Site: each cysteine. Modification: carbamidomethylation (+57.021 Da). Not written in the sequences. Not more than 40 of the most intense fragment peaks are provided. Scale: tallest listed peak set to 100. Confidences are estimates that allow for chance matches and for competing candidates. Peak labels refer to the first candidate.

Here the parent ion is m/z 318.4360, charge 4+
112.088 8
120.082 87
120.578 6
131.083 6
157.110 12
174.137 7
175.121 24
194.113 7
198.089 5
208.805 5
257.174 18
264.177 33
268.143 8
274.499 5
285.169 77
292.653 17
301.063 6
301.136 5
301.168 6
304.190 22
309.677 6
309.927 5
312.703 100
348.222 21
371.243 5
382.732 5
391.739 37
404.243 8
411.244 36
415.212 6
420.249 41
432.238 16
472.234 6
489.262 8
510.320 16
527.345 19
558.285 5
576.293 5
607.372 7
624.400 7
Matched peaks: 175.121 -> y1 +R | 527.345 -> y4 +PVR | 264.177 -> y4++ | 624.400 -> y5 +P | 312.703 -> y5++ | 208.805 -> y5+++ | 348.222 -> y6++ +A | 391.739 -> y7++ +S | 420.249 -> y8++ +G | 285.169 -> b2 +RQ | 432.238 -> b3 +F | 489.262 -> b4 +G | 576.293 -> b5 +S | 157.110 -> y1-H2O | 510.320 -> y4-NH3 | 607.372 -> y5-NH3 | 304.190 -> y5-NH3++ | 382.732 -> y7-H2O++ | 411.244 -> y8-H2O++ | 268.143 -> b2-NH3 | 415.212 -> b3-NH3 | 472.234 -> b4-NH3 | 558.285 -> b5-H2O | 257.174 -> a2 | 404.243 -> a3 | 112.088 -> R-NH3 immonium | 120.082 -> F immonium
Peptide: RQFGSAPPVRR 99%
Modified residues: none; Precursor mass error: +7.4 ppm; Bonds covered: 7 of 10; Protein: Serine/threonine-protein kinase 40 (STK40, Q8N2I9); Protein's organism: Homo sapiens; Precursor neutral mass: 1269.715 Da

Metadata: The sample was prepared from Homo sapiens. Proteins were cut into peptides with trypsin. Fragmentation technique: HCD.